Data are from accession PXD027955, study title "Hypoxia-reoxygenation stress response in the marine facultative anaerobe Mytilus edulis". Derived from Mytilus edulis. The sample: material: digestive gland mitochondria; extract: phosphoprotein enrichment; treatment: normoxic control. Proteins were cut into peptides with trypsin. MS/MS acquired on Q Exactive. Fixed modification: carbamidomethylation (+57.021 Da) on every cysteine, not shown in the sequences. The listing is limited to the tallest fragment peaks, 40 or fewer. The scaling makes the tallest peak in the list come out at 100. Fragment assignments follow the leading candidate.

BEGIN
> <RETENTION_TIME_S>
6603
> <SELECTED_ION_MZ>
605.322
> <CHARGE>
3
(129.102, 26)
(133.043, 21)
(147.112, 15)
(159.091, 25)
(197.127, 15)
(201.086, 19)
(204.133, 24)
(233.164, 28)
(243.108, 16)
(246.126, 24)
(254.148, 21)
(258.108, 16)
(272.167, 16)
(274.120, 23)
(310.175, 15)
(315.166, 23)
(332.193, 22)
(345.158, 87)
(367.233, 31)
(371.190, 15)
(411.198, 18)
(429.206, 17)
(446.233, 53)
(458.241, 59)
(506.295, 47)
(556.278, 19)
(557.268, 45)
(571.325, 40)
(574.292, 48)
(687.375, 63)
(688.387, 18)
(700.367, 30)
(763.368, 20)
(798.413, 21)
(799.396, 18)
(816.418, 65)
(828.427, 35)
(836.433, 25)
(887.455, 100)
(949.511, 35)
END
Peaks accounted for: 887.46: y8 | 345.16: b3 | 816.42: y7 | 687.38: y6 | 458.24: b4 | 446.23: y4 | 574.29: y5 | 557.27: y5-17 | 571.33: b5 | 828.43: b7 | 700.37: b6 | 129.10: y1-18 | 204.13: y2 | 246.13: internal-CI-28 | 274.12: internal-CI | 315.17: y3-17 | 332.19: y3 | 798.41: y7-18 | 133.04: imm(C(cam)) | 201.09: internal-AE | 799.40: y7-17 | 429.21: y4-17 | 243.11: internal-QN | 258.11: internal-EQ | 371.19: internal-IEQ | 147.11: y1
Sequences that fit: {"LACIIEQVAELQNQGK": "99%"}
Modified residues: only the fixed ones; Monoisotopic mass: 1812.9404 Da; Share of listed intensity explained: 74%; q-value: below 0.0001; Neutral mass: 1812.944 Da